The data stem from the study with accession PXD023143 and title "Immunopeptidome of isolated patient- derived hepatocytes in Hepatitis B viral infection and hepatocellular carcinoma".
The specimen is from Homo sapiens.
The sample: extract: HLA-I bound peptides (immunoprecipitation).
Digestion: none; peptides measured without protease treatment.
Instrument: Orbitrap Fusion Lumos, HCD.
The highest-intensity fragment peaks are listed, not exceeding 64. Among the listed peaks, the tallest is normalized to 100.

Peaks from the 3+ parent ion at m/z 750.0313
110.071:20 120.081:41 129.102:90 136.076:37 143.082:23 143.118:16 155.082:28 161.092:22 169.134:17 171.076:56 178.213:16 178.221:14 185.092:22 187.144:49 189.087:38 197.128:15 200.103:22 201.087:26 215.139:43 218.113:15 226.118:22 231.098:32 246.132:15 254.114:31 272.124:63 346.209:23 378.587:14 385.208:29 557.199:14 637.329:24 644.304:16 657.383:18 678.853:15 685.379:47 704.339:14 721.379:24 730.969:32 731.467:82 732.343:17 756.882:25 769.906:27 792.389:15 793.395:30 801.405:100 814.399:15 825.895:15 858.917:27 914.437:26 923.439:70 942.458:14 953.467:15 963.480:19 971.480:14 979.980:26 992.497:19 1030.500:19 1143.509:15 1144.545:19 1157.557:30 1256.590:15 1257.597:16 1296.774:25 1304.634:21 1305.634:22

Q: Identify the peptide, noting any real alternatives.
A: TSTIEDPSIFGHVEEM(ox)LKQA
Probability: 0.99

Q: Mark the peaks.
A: {"imm H": 110.071, "imm F": 120.081, "a2": 161.092, "b2-H2O": 171.076, "PS internal": 185.092, "TI-CO internal": 187.144, "b2": 189.087, "TI-H2O internal": 197.128, "y2-H2O": 200.103, "y2-NH3": 201.087, "TI internal": 215.139, "y2": 218.113, "b3-H2O": 272.124, "y3": 346.209, "b4-H2O": 385.208, "y11-NH3 2+": 644.304, "y14 2+": 801.405, "y15 2+": 858.917, "y16-H2O 2+": 914.437, "y16 2+": 923.439, "y8": 963.480, "y17 2+": 979.980, "y18 2+": 1030.500, "y10": 1157.557, "y11": 1304.634, "y11 isotope": 1305.634}

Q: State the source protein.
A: Acyl-CoA synthetase short-chain family member 3, mitochondrial (ACSS3, Q9H6R3), residues 667 to 686.

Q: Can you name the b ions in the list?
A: b2.